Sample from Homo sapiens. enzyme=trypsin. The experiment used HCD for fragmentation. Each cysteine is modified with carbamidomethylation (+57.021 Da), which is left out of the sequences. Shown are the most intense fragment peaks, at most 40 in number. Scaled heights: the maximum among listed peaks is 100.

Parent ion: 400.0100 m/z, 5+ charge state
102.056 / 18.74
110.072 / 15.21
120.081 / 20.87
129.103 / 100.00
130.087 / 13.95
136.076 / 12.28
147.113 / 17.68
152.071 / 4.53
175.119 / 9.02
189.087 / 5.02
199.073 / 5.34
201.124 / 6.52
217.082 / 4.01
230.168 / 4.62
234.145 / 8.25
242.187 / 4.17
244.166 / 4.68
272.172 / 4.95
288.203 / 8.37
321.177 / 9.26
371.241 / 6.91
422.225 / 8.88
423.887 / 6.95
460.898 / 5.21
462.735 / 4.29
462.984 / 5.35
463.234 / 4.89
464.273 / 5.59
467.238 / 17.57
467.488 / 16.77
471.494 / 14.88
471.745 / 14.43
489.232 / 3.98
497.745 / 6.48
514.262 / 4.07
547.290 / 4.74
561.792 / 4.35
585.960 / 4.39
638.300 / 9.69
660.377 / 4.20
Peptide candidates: {"IKINEEFKNNKSETSSK": 0.90}
Chemical formula: C85H142N24O31
Calculated monoisotopic mass: 1995.0273 Da
Precursor mass error: -6.8 ppm
Intensity explained: 54%
Bonds covered: 9 of 16
From protein: Complex III assembly factor LYRM7 (LYRM7, Q5U5X0)
Taxon: Homo sapiens
Precursor neutral mass: 1995.014 Da
Order not shown by the fragments: I1-K2, I3-E6, N9-K11, S12-E13
What each peak is:
Imm-E	102.056
Imm-F	120.081
y1-H2O	129.103
y1-NH3	130.087
y1	147.113
y2	234.145
b2	242.187
y3	321.177
y4	422.225
y11 3+	423.887
y9-NH3 2+	489.232
y9 2+	497.745
y10 2+	561.792
y6	638.300